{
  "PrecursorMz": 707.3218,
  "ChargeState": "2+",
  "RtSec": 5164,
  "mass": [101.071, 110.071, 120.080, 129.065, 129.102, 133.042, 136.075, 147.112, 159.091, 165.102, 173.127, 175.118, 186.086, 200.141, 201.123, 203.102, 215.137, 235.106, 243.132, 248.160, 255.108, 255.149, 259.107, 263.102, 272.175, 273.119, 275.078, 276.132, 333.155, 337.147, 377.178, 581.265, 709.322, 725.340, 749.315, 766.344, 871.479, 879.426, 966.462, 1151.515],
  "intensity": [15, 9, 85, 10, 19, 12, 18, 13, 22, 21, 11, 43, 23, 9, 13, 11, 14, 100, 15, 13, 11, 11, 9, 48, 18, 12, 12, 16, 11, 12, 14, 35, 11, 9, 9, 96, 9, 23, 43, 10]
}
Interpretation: DFGQSIGQGFSDR
ID confidence: 99%
Lower-ranked matches: none found
Mods: none; Chemical formula: C60H88N18O22; Monoisotopic mass: 1412.6321 Da; Precursor error: -2.1 ppm; Share of listed intensity explained: 66%; Backbone bonds with an ion: 8 of 12; Protein: Anp1 protein (DASC09_046970, A0AAV5QSJ7); Protein positions: 148-160; Stretches of unproven order: D1-F2, G3-Q4, G9-F10, S11-D12
Fragment assignments: immonium Q (101.071); immonium F (120.080); SI-CO internal (173.127); y1 (175.118); GQ internal (186.086); SI internal (201.123); a2 (235.106); b2 (263.102); y2-NH3 (273.119); FGQ internal (333.155); y3 (377.178); y5 (581.265); y6 (709.322); y7-NH3 (749.315); y7 (766.344); y8 (879.426); y9 (966.462)

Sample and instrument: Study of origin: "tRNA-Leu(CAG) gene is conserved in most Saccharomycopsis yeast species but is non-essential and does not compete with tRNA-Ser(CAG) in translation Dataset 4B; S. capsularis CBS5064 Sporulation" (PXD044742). The sample derives from Saccharomycopsis capsularis. Experimental condition: strain: CBS 5064; material: cells; treatment: sporulation conditions; medium: YM agar; time: 24 days at 25 °C. The protease here was trypsin. Data were collected with HCD fragmentation on Q Exactive.